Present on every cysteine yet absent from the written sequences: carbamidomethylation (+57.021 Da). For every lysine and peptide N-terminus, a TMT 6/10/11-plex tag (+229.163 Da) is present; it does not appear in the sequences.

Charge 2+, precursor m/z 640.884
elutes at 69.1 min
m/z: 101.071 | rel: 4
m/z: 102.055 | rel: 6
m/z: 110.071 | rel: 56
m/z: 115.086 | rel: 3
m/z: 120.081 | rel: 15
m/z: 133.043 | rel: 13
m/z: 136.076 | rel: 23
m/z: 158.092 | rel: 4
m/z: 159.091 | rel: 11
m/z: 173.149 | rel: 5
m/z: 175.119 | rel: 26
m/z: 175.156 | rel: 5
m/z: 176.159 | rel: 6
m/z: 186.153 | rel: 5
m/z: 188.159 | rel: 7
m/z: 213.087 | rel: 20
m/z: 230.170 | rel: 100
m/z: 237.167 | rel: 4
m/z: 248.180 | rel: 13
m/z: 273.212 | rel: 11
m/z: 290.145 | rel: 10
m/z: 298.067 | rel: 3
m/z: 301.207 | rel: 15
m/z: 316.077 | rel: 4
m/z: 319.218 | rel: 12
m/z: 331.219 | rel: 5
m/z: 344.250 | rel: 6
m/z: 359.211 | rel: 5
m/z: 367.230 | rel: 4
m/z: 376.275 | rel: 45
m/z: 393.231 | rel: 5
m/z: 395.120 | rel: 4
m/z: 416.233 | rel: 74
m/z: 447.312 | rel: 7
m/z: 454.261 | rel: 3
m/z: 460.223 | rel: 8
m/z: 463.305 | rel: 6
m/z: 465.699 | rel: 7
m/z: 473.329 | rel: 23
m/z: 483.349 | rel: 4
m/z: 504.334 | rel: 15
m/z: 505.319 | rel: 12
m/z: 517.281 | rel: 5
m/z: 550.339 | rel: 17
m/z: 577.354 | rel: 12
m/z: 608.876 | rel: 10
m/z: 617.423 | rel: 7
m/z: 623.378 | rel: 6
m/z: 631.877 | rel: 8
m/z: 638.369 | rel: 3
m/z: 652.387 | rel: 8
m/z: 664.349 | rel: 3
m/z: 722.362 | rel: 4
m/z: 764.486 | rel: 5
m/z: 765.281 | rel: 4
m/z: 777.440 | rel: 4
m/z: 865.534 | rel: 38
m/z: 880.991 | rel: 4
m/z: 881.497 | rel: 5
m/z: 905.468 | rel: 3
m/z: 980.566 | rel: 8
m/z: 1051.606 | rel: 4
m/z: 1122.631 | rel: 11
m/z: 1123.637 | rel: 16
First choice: AN[+0.9840]TFLGAK
Posterior probability: 0.99
Intensity explained: 45% | Cleavages seen: 7 of 7 | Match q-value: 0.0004 | Neutral mass: 1279.753 Da
Annotation: {"230.170": "intact tag", "416.233": "b2+", "376.275": "y1+", "865.534": "y6+", "301.207": "b1+", "504.334": "y3+", "120.081": "immonium F", "273.212": "a1+", "631.877": "precursor-H2O++", "980.566": "y7+", "617.423": "y4+", "447.312": "y2+", "764.486": "y5+", "517.281": "b3+", "777.440": "b5+", "664.349": "b4+"}

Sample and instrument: Species of origin: Bos taurus. Sample details: material: serum; time: 12-24 h after calving; mixed groups: retained placenta and physiologic puerperium samples plus pooled internal standard. Protease for the digest: trypsin. MS instrument: Q Exactive.